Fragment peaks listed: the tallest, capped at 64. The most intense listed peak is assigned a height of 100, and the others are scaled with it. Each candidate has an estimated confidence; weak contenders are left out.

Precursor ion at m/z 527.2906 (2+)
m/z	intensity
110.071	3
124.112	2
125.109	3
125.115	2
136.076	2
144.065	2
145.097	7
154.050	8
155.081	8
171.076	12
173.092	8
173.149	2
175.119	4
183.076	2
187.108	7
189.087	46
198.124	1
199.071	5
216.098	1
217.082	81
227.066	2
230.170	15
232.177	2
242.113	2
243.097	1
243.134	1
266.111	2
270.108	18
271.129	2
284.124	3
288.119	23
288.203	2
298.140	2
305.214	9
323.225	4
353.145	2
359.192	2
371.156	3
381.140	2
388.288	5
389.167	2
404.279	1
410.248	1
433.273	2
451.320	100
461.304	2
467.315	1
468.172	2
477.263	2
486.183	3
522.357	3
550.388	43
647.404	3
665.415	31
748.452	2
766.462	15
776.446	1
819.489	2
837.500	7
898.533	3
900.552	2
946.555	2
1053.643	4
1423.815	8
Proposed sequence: SEATDVK[TMTpro], 99%
Modified residues: a TMTpro tag on K7; Measured neutral mass: 1052.567 Da
Fragment assignments: 145.10 -> internal-AT-CO, 155.08 -> internal-AT-H2O, 173.09 -> internal-AT, 189.09 -> a2, 199.07 -> b2-H2O, 217.08 -> b2, 270.11 -> b3-H2O, 288.12 -> b3, 305.21 -> whole tag, 371.16 -> b4-H2O, 389.17 -> b4, 410.25 -> y5-H2O++, 451.32 -> y1, 486.18 -> b5-H2O, 550.39 -> y2, 647.40 -> y3-H2O, 665.42 -> y3, 748.45 -> y4-H2O, 766.46 -> y4, 819.49 -> y5-H2O, 837.50 -> y5

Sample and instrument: Species of origin: Mus musculus. Sample details: material: chondrocytes; extract: total protein (unenriched); fraction: 06. The peptides result from digestion with trypsin. Analysis was carried out on Orbitrap Fusion Lumos.